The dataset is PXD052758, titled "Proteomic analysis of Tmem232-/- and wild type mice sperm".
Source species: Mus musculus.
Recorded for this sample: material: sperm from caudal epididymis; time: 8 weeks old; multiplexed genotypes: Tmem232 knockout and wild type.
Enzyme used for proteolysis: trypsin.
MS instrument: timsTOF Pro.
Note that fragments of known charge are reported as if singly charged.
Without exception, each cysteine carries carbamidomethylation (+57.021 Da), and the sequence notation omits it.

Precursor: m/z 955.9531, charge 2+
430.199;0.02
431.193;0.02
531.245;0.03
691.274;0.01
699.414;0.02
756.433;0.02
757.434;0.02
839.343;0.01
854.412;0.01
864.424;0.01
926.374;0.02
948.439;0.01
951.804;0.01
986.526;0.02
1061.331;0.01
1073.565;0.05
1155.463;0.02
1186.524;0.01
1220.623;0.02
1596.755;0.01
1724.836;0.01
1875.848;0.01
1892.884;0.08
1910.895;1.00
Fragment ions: {"y6+": 699.414, "y7+": 756.433, "y9+": 986.526, "y10+": 1073.565, "y11+": 1220.623, "y14+": 1596.755, "y15+": 1724.836, "b4+": 430.199, "b5+": 531.245, "b6+": 691.274, "b10+": 1155.463, "y15-NH3++": 854.412, "parent+": 1910.895}
Call: ADKDTCFSTEGPNLVTR (99%)
PTMs: only the fixed ones
Precursor error: +4.0 ppm
Bond coverage: 9 of 16
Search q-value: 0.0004
Protein: Albumin (Alb, P07724)
Residues: 586-602
Protein's organism: Mus musculus
Neutral mass: 1909.892 Da
Peptide ends: one end was not made by the enzyme